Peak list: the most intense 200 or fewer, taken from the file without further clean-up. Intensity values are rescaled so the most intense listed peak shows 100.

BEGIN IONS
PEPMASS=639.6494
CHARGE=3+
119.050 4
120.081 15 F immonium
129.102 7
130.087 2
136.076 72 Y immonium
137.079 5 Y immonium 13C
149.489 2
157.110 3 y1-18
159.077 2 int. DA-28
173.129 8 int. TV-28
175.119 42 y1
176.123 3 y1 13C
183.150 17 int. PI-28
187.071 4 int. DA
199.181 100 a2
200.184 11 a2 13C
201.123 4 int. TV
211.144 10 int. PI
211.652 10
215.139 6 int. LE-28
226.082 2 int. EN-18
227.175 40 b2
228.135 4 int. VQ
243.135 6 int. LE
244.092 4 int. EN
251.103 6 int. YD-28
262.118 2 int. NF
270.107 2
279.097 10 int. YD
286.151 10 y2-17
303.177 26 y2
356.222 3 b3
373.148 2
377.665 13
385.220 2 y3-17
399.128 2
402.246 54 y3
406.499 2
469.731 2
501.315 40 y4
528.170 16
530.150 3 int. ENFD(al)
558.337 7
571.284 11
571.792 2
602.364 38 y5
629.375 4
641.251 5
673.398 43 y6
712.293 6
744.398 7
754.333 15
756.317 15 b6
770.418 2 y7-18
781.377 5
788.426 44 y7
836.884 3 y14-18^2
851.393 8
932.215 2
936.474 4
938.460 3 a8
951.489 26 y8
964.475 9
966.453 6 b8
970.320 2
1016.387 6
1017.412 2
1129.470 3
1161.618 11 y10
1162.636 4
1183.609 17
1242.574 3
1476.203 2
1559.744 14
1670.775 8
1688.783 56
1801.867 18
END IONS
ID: ILENFDPIYDATVVQR with an aluminium ion in place of three protons (+23.958 Da) (unlocalised) [0.90]
From protein: Glutamyl-tRNA(Gln) amidotransferase subunit A (gatA, O06491)
Protein positions: 95-110

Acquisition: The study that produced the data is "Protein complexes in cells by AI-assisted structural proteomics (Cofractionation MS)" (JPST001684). The sample derives from Bacillus subtilis subsp. subtilis str. 168. Sample details: strain: 168. The protein sample was treated with trypsin for digestion. The peptides were measured on Q Exactive.